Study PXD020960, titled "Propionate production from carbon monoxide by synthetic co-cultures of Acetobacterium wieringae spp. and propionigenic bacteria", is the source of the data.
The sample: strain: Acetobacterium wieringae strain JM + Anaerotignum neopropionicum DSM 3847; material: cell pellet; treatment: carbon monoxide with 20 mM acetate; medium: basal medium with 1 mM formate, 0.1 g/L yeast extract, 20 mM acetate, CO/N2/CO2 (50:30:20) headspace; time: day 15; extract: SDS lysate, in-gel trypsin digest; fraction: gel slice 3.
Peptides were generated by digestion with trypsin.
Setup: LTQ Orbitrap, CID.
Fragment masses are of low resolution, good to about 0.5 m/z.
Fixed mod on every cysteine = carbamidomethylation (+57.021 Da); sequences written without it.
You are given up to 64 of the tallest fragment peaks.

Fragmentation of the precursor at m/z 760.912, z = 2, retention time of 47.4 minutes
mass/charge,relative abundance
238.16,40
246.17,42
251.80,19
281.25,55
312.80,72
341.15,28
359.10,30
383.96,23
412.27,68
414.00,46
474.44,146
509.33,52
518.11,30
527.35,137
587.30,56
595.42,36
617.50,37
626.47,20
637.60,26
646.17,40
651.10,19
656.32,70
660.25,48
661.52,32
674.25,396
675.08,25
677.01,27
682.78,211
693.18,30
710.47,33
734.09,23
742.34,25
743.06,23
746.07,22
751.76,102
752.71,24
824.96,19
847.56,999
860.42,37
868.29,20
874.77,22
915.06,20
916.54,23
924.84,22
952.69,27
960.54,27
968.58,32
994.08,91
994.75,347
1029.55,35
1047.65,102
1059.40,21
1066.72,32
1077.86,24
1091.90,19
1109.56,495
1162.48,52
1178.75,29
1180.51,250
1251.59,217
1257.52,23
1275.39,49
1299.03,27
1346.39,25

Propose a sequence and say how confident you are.
- GVIAADFPYLDIAR, secure

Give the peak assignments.
246.17 → y2
359.10 → y3
412.27 → b5
474.44 → y4
509.33 → b6-H2O
527.35 → b6
587.30 → y5
626.47 → y11++
656.32 → b7-H2O
674.25 → b7
675.08 → b7 iso1
682.78 → y12++
751.76 → precursor-H2O++
847.56 → y7
916.54 → b9-H2O
994.75 → y8
1029.55 → b10-H2O
1047.65 → b10
1109.56 → y9
1180.51 → y10
1251.59 → y11
1257.52 → b12-H2O

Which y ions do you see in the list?
y2, y3, y4, y5, y7, y8, y9, y10, y11 and y12.

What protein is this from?
Indole-3-glycerol phosphate synthase (trpC, A0A1F2PMG2, Acetobacterium wieringae), residues 66 to 79.

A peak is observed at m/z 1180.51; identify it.
Ion y10 is the peak at m/z 1180.51: the last 10 residues (ADFPYLDIAR), charge 1+.